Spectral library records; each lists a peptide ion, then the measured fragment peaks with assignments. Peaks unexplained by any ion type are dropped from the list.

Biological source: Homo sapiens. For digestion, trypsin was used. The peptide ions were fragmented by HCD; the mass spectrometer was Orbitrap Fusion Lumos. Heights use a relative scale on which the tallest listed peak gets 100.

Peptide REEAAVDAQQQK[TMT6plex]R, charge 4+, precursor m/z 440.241
157.109   2 = y1-18 / 159.077   4 = internal DA-28 / 175.119   7 = y1 / 187.072   2 = internal DA / 200.103   1 = internal AQ
215.103   3 = internal VD / 230.171   7 = tag ion / 257.125   1 = internal QQ / 266.693   1 = y2^2 / 269.125   2 = b2-17
286.151   6 = b2 / 315.131   2 = internal DAQ / 330.722   2 = y3^2 / 386.242   2 = y4-17^2 / 387.200   8 = a3
394.752   8 = y4^2 / 398.168   4 = b3-17 / 415.195   31 = b3 / 450.268   7 = y5-17^2 / 458.237   14 = a4
458.781   13 = y5^2 / 469.206   3 = b4-17 / 485.787   2 = y6-17^2 / 486.232   45 = b4 / 494.300   53 = y6^2
515.352   4 = y2-17 / 529.274   43 = a5 / 539.259   2 = b5-18 / 540.245   2 = b5-17 / 542.808   5 = y7-18^2
543.302   7 = y7-17^2 / 551.813   100 = y7^2 / 557.269   68 = b5 / 592.342   2 = y8-18^2 / 601.348   21 = y8^2
628.344   6 = a6 / 636.866   5 = y9^2 / 643.409   4 = y3-17 / 656.338   4 = b6 / 771.362   4 = b7
788.492   1 = y4
Estimated confidence: 0.99

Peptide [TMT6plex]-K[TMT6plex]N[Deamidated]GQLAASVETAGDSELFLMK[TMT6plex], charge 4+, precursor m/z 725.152
120.081   37 = imm F / 173.093   4 = internal TA / 199.072   9 = internal SE-18 / 217.082   10 = internal SE / 229.118   6 = internal VE
230.170   29 = tag ion / 233.165   11 = internal LF-28 / 244.093   5 = internal AGD / 261.161   4 = internal LF / 312.156   4 = internal VET-18
330.165   4 = internal VET / 345.142   5 = internal TAGD / 351.732   19 = b2^2 / 376.277   68 = y1 / 500.816   12 = b5^2
507.318   100 = y2 / 536.334   13 = b6^2 / 571.853   25 = b7^2 / 587.427   5 = b1 / 606.364   24 = b8-18^2
615.367   47 = b8^2 / 620.402   60 = y3 / 655.898   22 = b9-18^2 / 664.902   44 = b9^2 / 702.457   22 = b2
729.424   83 = b10^2 / 767.470   57 = y4 / 770.944   39 = b11-18^2 / 779.948   32 = b11^2 / 806.462   19 = b12-18^2
815.470   18 = b12^2 / 843.975   13 = b13^2 / 880.553   14 = y5 / 901.490   28 = b14^2 / 936.001   12 = b15-18^2
945.011   8 = b15^2 / 1000.532   10 = b16-18^2 / 1001.021   9 = b16-17^2 / 1009.534   29 = b16^2
Estimated confidence: 0.99

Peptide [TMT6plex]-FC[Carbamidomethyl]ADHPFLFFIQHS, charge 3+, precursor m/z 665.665
110.071   90 = imm H / 120.080   29 = imm F / 217.133   29 = internal PF-28 / 225.098   23 = y2-18 / 230.170   23 = tag ion
233.165   8 = internal FL-28 / 243.108   43 = y2 / 245.128   24 = internal PF / 261.160   8 = internal FL / 267.148   4 = internal FF-28
295.144   4 = internal FF / 353.157   11 = y3-18 / 354.141   13 = y3-17 / 358.213   16 = internal PFL / 371.166   6 = y3
377.238   7 = b1 / 408.227   7 = internal FLF / 430.700   44 = b5^2 / 479.227   10 = b6^2 / 484.250   5 = y4
505.279   6 = internal PFLF / 537.271   8 = b2 / 552.761   39 = b7^2 / 608.305   8 = b3 / 609.303   49 = b8^2
609.804   50 = b8^2 isotope / 631.319   5 = y5 / 652.350   8 = internal PFLFF / 682.837   35 = b9^2 / 683.338   42 = b9^2 isotope
723.334   100 = b4 / 756.370   15 = b10^2 / 756.873   21 = b10^2 isotope / 778.391   6 = y6 / 832.399   18 = a5
842.391   6 = b5-18 / 860.393   54 = b5 / 891.476   7 = y7 / 892.482   7 = y7 isotope
Estimated confidence: 0.99

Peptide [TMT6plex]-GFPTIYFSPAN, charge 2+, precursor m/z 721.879
120.081   24 = imm F / 133.061   10 = y1 / 136.076   34 = imm Y / 141.102   31 = internal PA-28 / 157.097   9 = internal SP-28
169.097   48 = internal PA / 185.092   10 = internal SP / 187.071   8 = y2-17 / 187.145   2 = internal TI-28 / 199.107   1 = internal PT
204.098   21 = y2 / 215.138   2 = internal TI / 230.170   14 = tag ion / 238.119   5 = internal SPA-18 / 256.129   13 = internal SPA
259.198   3 = a1 / 283.142   7 = y3-18 / 284.124   12 = y3-17 / 287.192   10 = b1 / 294.184   1 = internal PTI-18
301.151   76 = y3 / 311.138   3 = internal YF / 312.192   2 = internal PTI / 370.171   2 = y4-18 / 371.156   3 = y4-17
380.162   6 = internal YFS-18 / 388.184   16 = y4 / 398.172   4 = internal YFS / 406.266   21 = a2 / 434.261   50 = b2
475.254   3 = internal PTIY / 531.311   5 = b3 / 604.367   9 = a4 / 614.349   16 = b4-18 / 632.360   58 = b4
717.449   42 = a5 / 727.432   8 = b5-18 / 745.444   100 = b5 / 880.510   19 = a6 / 908.506   80 = b6
1027.578   17 = a7 / 1055.572   37 = b7 / 1114.609   13 = a8 / 1124.592   15 = b8-18 / 1142.604   25 = b8
Estimated confidence: 0.99